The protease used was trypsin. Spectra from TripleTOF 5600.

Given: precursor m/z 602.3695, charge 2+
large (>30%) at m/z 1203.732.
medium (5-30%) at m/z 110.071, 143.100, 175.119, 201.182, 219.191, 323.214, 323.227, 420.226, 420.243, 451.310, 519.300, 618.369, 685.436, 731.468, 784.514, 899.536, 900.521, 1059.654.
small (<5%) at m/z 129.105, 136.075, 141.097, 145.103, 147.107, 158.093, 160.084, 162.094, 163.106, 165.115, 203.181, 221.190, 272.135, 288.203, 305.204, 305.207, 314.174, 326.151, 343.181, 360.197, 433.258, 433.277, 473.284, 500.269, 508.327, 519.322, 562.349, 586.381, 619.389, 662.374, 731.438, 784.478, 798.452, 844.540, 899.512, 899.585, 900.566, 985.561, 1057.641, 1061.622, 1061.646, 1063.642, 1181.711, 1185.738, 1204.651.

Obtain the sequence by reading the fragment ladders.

The precursor sits at m/z 602.3695 with charge 2+, so the neutral mass is 1202.724 Da.

y series, reading in from the C-terminus, initial value water plus a proton (19.018):
y1 175.119: +156.101 = R
y3 360.197: +185.078 = maybe A + N, or G + Q; order not shown
y4 473.284: +113.087 = L/I
y6 685.436: +212.152 = maybe L/I + V; order not shown
y7 784.514: +99.078 = V
What is left from the last y ion to MH+: 419.22 = D with the terminal +304.21

b fragments, read from the N-terminus, starting with one proton (1.007):
b1 420.243: +419.236 = D with the terminal +304.21
b2 519.300: +99.057 = V
b3 618.369: +99.069 = V
b4 731.468: +113.099 = L/I
b5 844.540: +113.072 = L/I
MH+ less water exceeds the last b ion by 341.18, corresponding to a gap of unknown composition

These steps get as far as (itraq8)-DVVLL<gap 185.078>R, leaving the gaps open. L = Leu or Ile.

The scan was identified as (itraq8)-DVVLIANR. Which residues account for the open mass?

The gap of 185.078 is AN, calculated 185.080.
The whole peptide comes to 1202.729 Da, against 1202.724 measured.

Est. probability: 99%
Fragment assignments:
prec+	1203.73
y7+	784.51
b1+	420.24
b3+	618.37
y1+	175.12
b2+	519.30
b4+	731.47
y6+	685.44
y4+	473.28
y3+	360.20
b5+	844.54
y2-NH3+	272.14
y1-NH3+	158.09